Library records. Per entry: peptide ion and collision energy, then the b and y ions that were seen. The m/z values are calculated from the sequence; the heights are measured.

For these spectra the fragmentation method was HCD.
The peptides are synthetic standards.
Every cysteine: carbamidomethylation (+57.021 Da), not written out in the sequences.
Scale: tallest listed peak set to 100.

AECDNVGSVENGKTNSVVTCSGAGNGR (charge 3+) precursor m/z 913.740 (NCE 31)
175.119; I=5 "y1"
201.087; I=15 "b2"
232.140; I=6 "y2"
346.183; I=4 "y3"
361.118; I=15 "b3"
389.667; I=3 "y8++"
403.205; I=15 "y4"
440.191; I=3 "y9++"
474.242; I=7 "y5"
476.145; I=11 "b4"
489.725; I=2 "y10++"
531.263; I=23 "y6"
590.188; I=16 "b5"
618.295; I=35 "y7"
689.256; I=27 "b6"
746.277; I=3 "b7"
754.368; I=6 "y15++"
778.326; I=40 "y8"
782.878; I=21 "y16++"
788.339; I=2 "b15++"
833.309; I=3 "b8"
839.900; I=11 "y17++"
879.374; I=100 "y9"
881.389; I=9 "b17++"
904.421; I=14 "y18++"
932.378; I=2 "b9"
953.955; I=9 "y19++"
978.442; I=73 "y10"
997.471; I=10 "y20++"
1025.982; I=55 "y21++"
1075.516; I=10 "y22++"
1077.511; I=15 "y11"
1132.538; I=7 "y23++"
1164.543; I=13 "y12"
1190.051; I=5 "y24++"
1270.067; I=5 "y25++"
1278.586; I=15 "y13"
1379.633; I=22 "y14"
1507.728; I=2 "y15"
1564.750; I=5 "y16"
1678.793; I=2 "y17"

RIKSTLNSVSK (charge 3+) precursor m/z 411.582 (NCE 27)
147.113; I=36 "y1"
234.145; I=35 "y2"
243.163; I=15 "b4++"
270.192; I=16 "b2"
293.687; I=11 "b5++"
333.213; I=15 "y3"
350.229; I=11 "b6++"
374.714; I=5 "y7++"
398.287; I=35 "b3"
420.245; I=41 "y4"
450.767; I=9 "b8++"
485.319; I=12 "b4"
500.301; I=14 "b9++"
534.288; I=100 "y5"
543.817; I=16 "b10++"
586.367; I=10 "b5"
647.372; I=37 "y6"
699.451; I=12 "b6"
748.420; I=12 "y7"
835.452; I=9 "y8"
900.526; I=6 "b8"

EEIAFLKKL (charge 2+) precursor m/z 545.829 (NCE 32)
132.102; I=17 "y1"
259.092; I=100 "b2"
260.197; I=52 "y2"
360.244; I=26 "y6++"
372.177; I=16 "b3"
388.292; I=44 "y3"
416.786; I=20 "y7++"
480.282; I=15 "b8++"
481.308; I=13 "y8++"
501.376; I=32 "y4"
648.444; I=51 "y5"
719.481; I=83 "y6"
832.565; I=38 "y7"
959.556; I=13 "b8"

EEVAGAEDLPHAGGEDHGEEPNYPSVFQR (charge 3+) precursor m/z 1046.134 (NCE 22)
175.119; I=2 "y1"
259.092; I=18 "b2"
303.178; I=1 "y2"
358.161; I=14 "b3"
429.198; I=7 "b4"
450.246; I=3 "y3"
486.219; I=5 "b5"
554.283; I=6 "y9++"
557.257; I=12 "b6"
686.299; I=6 "b7"
733.399; I=19 "y6"
780.365; I=8 "y13++"
801.326; I=14 "b8"
837.879; I=7 "y14++"
857.869; I=9 "b17++"
886.380; I=7 "b18++"
902.400; I=2 "y15++"
914.410; I=18 "b9"
930.911; I=3 "y16++"
950.901; I=10 "b19++"
959.422; I=17 "y17++"
994.940; I=11 "y18++"
1010.505; I=2 "y8"
1015.422; I=44 "b20++"
1063.470; I=7 "y19++"
1107.558; I=32 "y9"
1111.996; I=100 "y20++"
1120.970; I=4 "b22++"
1148.522; I=5 "b11"
1168.538; I=27 "y21++"
1202.502; I=17 "b23++"
1219.559; I=6 "b12"
1226.052; I=27 "y22++"
1236.601; I=5 "y10"
1276.580; I=2 "b13"
1290.573; I=27 "y23++"
1326.091; I=17 "y24++"
1354.602; I=46 "y25++"
1365.643; I=1 "y11"
1390.121; I=36 "y26++"
1422.665; I=5 "y12"
1439.655; I=9 "y27++"
1559.724; I=2 "y13"
1577.671; I=2 "b16"

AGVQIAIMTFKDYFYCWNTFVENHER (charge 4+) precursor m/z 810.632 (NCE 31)
129.066; I=13 "b2"
175.119; I=30 "y1"
228.134; I=100 "b3"
304.162; I=13 "y2"
356.193; I=74 "b4"
392.191; I=14 "y6++"
441.220; I=16 "y3"
465.725; I=17 "y7++"
469.277; I=27 "b5"
516.249; I=15 "y8++"
540.314; I=20 "b6"
555.263; I=34 "y4"
573.270; I=18 "y9++"
638.342; I=7 "b12++"
653.398; I=9 "b7"
666.310; I=29 "y10++"
684.306; I=72 "y5"
783.374; I=78 "y6"
819.364; I=18 "y18+++"
827.857; I=24 "y12++"
863.044; I=16 "y19+++"
900.739; I=19 "y20+++"
901.391; I=31 "y13++"
924.418; I=29 "y21+++"
930.443; I=71 "y7"
962.112; I=26 "y22+++"
1031.490; I=61 "y8"
1040.436; I=10 "y15++"
1145.533; I=45 "y9"
1228.542; I=19 "y18++"
1229.074; I=21 "b20++"
1294.062; I=18 "y19++"
1331.613; I=20 "y10"
1386.123; I=11 "y21++"
1491.643; I=16 "y11"

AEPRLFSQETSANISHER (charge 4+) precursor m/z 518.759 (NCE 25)
175.119; I=1 "y1"
201.087; I=26 "b2"
264.630; I=1 "y4++"
378.193; I=2 "y6++"
413.712; I=3 "y7++"
424.537; I=1 "y11+++"
441.220; I=1 "y3"
457.228; I=6 "y8++"
507.752; I=14 "y9++"
528.253; I=8 "y4"
572.273; I=11 "y10++"
624.650; I=100 "y16+++"
636.302; I=1 "y11++"
641.337; I=2 "y5"
679.818; I=2 "y12++"
714.393; I=1 "b6"
755.379; I=4 "y6"
826.417; I=3 "y7"
913.449; I=1 "y8"

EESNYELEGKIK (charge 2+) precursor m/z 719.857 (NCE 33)
147.113; I=51 "y1"
259.092; I=59 "b2"
260.197; I=47 "y2"
346.124; I=9 "b3"
388.292; I=13 "y3"
445.313; I=86 "y4"
460.167; I=9 "b4"
490.277; I=13 "y8++"
547.298; I=10 "y9++"
574.356; I=60 "y5"
590.262; I=2 "b10++"
590.814; I=31 "y10++"
623.231; I=12 "b5"
655.335; I=9 "y11++"
687.440; I=95 "y6"
752.273; I=4 "b6"
816.483; I=100 "y7"
865.357; I=2 "b7"
979.546; I=69 "y8"
1093.589; I=27 "y9"
1179.516; I=1 "b10"
1180.621; I=63 "y10"
1292.600; I=4 "b11"
1309.663; I=2 "y11"

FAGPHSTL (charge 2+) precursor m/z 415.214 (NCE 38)
132.102; I=66 "y1"
219.113; I=100 "b2"
233.150; I=24 "y2"
255.627; I=15 "b5++"
276.134; I=17 "b3"
320.182; I=5 "y3"
457.241; I=94 "y4"
510.246; I=16 "b5"
554.293; I=50 "y5"
597.278; I=6 "b6"
611.315; I=53 "y6"
682.352; I=52 "y7"